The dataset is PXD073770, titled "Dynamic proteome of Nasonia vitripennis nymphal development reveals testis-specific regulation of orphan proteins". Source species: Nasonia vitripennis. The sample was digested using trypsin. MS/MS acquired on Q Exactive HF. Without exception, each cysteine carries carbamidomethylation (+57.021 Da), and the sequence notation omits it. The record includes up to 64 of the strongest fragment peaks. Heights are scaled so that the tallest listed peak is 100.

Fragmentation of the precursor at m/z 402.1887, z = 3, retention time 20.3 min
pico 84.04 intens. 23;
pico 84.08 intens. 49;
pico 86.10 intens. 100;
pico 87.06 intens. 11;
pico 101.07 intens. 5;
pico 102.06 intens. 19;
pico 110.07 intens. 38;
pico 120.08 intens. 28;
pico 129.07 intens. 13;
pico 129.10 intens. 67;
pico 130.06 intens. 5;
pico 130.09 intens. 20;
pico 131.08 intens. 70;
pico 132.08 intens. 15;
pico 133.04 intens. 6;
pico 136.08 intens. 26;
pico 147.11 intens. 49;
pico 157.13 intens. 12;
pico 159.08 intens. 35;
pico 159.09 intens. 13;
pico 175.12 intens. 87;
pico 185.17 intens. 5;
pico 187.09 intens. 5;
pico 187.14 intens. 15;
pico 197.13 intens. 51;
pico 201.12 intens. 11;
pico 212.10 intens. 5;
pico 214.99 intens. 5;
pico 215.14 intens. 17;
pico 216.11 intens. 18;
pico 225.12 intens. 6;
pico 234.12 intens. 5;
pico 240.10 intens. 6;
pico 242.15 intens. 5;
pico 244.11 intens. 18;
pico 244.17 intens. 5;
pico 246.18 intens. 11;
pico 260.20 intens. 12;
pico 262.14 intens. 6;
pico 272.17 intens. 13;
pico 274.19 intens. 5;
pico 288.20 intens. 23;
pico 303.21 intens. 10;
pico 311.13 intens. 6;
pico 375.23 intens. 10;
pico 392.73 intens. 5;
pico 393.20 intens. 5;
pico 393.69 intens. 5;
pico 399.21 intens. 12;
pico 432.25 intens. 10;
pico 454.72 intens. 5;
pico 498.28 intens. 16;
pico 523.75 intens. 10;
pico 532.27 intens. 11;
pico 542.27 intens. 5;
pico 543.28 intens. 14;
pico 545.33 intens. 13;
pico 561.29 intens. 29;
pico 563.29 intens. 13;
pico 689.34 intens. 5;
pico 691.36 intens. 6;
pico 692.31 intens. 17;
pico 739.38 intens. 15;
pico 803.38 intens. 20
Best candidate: SAGWGTM[Oxidation]VSHR
Assignment confidence: 0.99
Elemental formula: C50H77N17O16S
Calculated mass: 1203.5455 Da
Neutral mass: 1203.544 Da
Residues the ladder does not order: S1-A2, G3-W4, G5-M7, S9-H10
Peak assignments:
pico 84.04 intens. 23 none;
pico 84.08 intens. 49 none;
pico 86.10 intens. 100 none;
pico 87.06 intens. 11 none;
pico 101.07 intens. 5 none;
pico 102.06 intens. 19 none;
pico 110.07 intens. 38 imm H;
pico 120.08 intens. 28 none;
pico 129.07 intens. 13 none;
pico 129.10 intens. 67 none;
pico 130.06 intens. 5 none;
pico 130.09 intens. 20 none;
pico 131.08 intens. 70 a2;
pico 132.08 intens. 15 none;
pico 133.04 intens. 6 none;
pico 136.08 intens. 26 none;
pico 147.11 intens. 49 none;
pico 157.13 intens. 12 none;
pico 159.08 intens. 35 b2;
pico 159.09 intens. 13 imm W;
pico 175.12 intens. 87 y1;
pico 185.17 intens. 5 none;
pico 187.09 intens. 5 none;
pico 187.14 intens. 15 none;
pico 197.13 intens. 51 none;
pico 201.12 intens. 11 none;
pico 212.10 intens. 5 none;
pico 214.99 intens. 5 none;
pico 215.14 intens. 17 none;
pico 216.11 intens. 18 none;
pico 225.12 intens. 6 none;
pico 234.12 intens. 5 none;
pico 240.10 intens. 6 none;
pico 242.15 intens. 5 none;
pico 244.11 intens. 18 none;
pico 244.17 intens. 5 none;
pico 246.18 intens. 11 none;
pico 260.20 intens. 12 none;
pico 262.14 intens. 6 none;
pico 272.17 intens. 13 none;
pico 274.19 intens. 5 none;
pico 288.20 intens. 23 none;
pico 303.21 intens. 10 none;
pico 311.13 intens. 6 none;
pico 375.23 intens. 10 none;
pico 392.73 intens. 5 none;
pico 393.20 intens. 5 none;
pico 393.69 intens. 5 none;
pico 399.21 intens. 12 y3;
pico 432.25 intens. 10 none;
pico 454.72 intens. 5 none;
pico 498.28 intens. 16 y4;
pico 523.75 intens. 10 y9^2;
pico 532.27 intens. 11 none;
pico 542.27 intens. 5 none;
pico 543.28 intens. 14 none;
pico 545.33 intens. 13 none;
pico 561.29 intens. 29 none;
pico 563.29 intens. 13 none;
pico 689.34 intens. 5 none;
pico 691.36 intens. 6 none;
pico 692.31 intens. 17 none;
pico 739.38 intens. 15 y7-CH4SO;
pico 803.38 intens. 20 y7